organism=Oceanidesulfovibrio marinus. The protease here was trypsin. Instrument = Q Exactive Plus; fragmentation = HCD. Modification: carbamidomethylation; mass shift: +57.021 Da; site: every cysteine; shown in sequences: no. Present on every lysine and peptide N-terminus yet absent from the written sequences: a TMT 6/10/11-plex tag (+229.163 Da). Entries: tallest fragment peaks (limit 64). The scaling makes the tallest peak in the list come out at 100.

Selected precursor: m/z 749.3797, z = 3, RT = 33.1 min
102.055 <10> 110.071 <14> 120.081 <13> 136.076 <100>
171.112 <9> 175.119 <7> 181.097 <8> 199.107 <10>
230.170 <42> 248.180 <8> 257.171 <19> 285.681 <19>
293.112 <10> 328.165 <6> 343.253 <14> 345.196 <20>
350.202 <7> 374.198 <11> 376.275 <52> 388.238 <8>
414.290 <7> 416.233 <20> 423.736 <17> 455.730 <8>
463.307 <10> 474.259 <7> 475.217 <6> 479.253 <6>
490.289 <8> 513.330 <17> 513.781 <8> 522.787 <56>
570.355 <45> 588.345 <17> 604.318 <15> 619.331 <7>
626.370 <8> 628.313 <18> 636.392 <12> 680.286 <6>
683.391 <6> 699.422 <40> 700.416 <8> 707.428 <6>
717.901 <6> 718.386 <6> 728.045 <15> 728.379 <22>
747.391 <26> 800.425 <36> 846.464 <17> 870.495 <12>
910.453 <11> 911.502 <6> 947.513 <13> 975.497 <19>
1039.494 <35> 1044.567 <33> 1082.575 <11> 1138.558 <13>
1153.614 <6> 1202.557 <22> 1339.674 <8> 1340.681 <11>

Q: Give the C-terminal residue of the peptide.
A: Residue: lysine (K).

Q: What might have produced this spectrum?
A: LM(+15.99)EQYEYPTFEGHK
ID confidence: 0.99

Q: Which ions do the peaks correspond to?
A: 376.275 -> y1 +K | 513.330 -> y2 +H | 257.171 -> y2^2+ | 570.355 -> y3 +G | 285.681 -> y3^2+ | 350.202 -> y4^2+ +E | 846.464 -> y5 +F | 423.736 -> y5^2+ | 947.513 -> y6 +T | 474.259 -> y6^2+ | 1044.567 -> y7 +P | 522.787 -> y7^2+ | 604.318 -> y8^2+ +Y | 343.253 -> b1 +L | 490.289 -> b2 +M(+15.99) | 619.331 -> b3 +E | 747.391 -> b4 +Q | 910.453 -> b5 +Y | 1039.494 -> b6 +E | 1202.557 -> b7 +Y | 513.781 -> y7-H2O^2+ | 683.391 -> b4-CH4SO | 975.497 -> b6-CH4SO | 1138.558 -> b7-CH4SO | 728.045 -> precursor-CH4SO^3+ | 171.112 -> int. PT-CO | 181.097 -> int. PT-H2O | 199.107 -> int. PT | 293.112 -> int. YE | 475.217 -> int. PTFE | 102.055 -> imm E | 110.071 -> imm H | 120.081 -> imm F | 136.076 -> imm Y | 230.170 -> whole tag | 728.379 -> precursor-CH4SO^3+ M+1
Likely co-fragmented peptide: DAPDMLYSK (2+, m/z 749.41): 416.233 -> b2 | 463.307 -> y2 | 626.370 -> y3 | 628.313 -> b4 | 870.495 -> y5 | 1082.575 -> y7 | 1153.614 -> y8